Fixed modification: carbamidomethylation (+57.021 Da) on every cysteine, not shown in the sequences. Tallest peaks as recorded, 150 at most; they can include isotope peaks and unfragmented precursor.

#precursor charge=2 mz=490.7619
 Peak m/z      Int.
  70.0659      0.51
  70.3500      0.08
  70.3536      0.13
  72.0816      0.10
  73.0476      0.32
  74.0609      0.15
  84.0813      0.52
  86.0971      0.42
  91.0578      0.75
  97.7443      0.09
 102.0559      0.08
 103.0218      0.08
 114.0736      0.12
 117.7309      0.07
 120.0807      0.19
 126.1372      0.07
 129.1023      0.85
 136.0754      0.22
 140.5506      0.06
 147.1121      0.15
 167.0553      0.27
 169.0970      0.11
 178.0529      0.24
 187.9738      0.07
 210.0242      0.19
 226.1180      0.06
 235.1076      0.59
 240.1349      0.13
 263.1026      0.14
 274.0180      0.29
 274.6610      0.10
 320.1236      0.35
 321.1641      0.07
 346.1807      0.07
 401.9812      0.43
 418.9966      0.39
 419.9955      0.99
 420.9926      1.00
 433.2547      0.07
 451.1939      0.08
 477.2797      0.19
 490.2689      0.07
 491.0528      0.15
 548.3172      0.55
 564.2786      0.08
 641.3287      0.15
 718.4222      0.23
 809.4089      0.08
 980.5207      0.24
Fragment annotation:
147.1121,y1 +K
477.2797,y4 +SSR
548.3172,y5 +A
274.6610,y5(2+)
718.4222,y7 +GI
433.2547,y8(2+) +F
263.1026,b2 +DF
320.1236,b3 +G
129.1023,y1-18
235.1076,a2
980.5207,precursor
84.0813,K-17 immonium
86.0971,L/I immonium
120.0807,F immonium
Suggested sequence: DFGIASSRK - near certain, 99%
Molecular formula: C42H69N13O14; Bonds covered: 6 of 8; Measured neutral mass: 979.509 Da; Order not fixed by the main ion series: S6-R8

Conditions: Sample source (organism): Flavobacterium johnsoniae. Experimental condition: strain: CJ1827 (streptomycin-resistant derivative of ATCC 17061); material: cell lysate; medium: Casitone Yeast Extract (CYE); extract: anti-GFP co-immunoprecipitation after DSSO cross-linking. The enzyme used for digestion was trypsin. MS/MS acquired on Q Exactive Plus. The software merged each recognised isotope cluster into one peak at charge 1.